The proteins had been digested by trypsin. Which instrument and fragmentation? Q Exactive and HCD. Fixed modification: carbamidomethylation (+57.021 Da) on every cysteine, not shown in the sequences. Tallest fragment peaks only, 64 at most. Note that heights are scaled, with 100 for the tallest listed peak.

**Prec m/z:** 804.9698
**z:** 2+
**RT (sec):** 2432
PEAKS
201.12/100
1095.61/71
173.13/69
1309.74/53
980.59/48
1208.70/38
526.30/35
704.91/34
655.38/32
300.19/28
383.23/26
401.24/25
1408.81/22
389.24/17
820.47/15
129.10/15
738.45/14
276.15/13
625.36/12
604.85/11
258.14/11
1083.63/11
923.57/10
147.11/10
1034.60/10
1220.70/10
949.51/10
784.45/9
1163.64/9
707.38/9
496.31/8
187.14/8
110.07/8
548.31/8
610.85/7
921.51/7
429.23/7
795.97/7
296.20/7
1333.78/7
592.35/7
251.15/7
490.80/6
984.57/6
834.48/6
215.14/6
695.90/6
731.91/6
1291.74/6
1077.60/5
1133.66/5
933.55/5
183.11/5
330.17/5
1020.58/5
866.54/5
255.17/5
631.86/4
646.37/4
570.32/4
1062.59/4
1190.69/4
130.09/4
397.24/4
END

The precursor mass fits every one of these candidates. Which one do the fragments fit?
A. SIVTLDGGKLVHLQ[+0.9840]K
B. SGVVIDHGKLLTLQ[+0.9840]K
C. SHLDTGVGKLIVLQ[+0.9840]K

(A)
b and y ions matched to peaks: 27 for A, 7 for B and 7 for C.

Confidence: 0.99
Peak labels: 110.07 (H immonium), 129.10 (y1-H2O), 130.09 (y1-NH3), 147.11 (y1), 173.13 (a2), 183.11 (b2-H2O), 187.14 (internal TL-CO), 201.12 (b2), 215.14 (internal TL), 251.15 (internal HL), 258.14 (y2-H2O), 276.15 (y2), 300.19 (b3), 330.17 (internal TLD), 383.23 (b4-H2O), 389.24 (y3), 401.24 (b4), 429.23 (internal VTLD), 490.80 (y9(2+)), 496.31 (b5-H2O), 526.30 (y4), 548.31 (y10(2+)), 604.85 (y11(2+)), 610.85 (b12(2+)), 625.36 (y5), 646.37 (y12-H2O(2+)), 655.38 (y12(2+)), 695.90 (y13-H2O(2+)), 704.91 (y13(2+)), 731.91 (b14(2+)), 738.45 (y6), 795.97 (parent-H2O(2+)), 866.54 (y7), 923.57 (y8), 980.59 (y9), 984.57 (b10), 1077.60 (y10-H2O), 1083.63 (b11), 1095.61 (y10), 1190.69 (y11-H2O), 1208.70 (y11), 1220.70 (b12), 1291.74 (y12-H2O), 1309.74 (y12), 1333.78 (b13), 1408.81 (y13)